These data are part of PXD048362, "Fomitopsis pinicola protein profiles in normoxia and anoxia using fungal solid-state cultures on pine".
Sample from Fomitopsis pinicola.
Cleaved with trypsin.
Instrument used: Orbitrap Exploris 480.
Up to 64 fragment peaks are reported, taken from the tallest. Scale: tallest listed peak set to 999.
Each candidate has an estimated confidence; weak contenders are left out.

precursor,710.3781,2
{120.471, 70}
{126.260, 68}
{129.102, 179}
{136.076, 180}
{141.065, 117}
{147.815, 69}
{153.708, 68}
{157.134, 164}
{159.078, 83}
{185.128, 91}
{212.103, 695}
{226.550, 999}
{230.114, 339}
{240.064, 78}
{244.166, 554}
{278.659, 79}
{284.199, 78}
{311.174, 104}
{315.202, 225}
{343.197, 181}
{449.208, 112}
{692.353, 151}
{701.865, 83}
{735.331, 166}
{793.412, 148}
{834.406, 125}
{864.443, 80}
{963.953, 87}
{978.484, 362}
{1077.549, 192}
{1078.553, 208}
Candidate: ASAIVNATYGLDPK, 99%
Mods: none | Elemental formula: C63H102N16O21 | Theoretical neutral mass: 1418.7405 Da | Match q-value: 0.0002 | Source protein: fumarate hydratase (FOMPIDRAFT_1021913, S8EGJ3) | Location: 58-71 | Neutral mass: 1418.742 Da
Peak annotations:
129.102 y1-H2O
136.076 Imm-Y
141.065 b2-H2O
157.134 int. AI-CO
159.078 b2
185.128 int. AI
212.103 b3-H2O
230.114 b3
244.166 y2
315.202 a4
343.197 b4
692.353 y6
701.865 precursor-NH3 2+
793.412 y7
864.443 y8
978.484 y9
1077.549 y10
1078.553 y10 iso1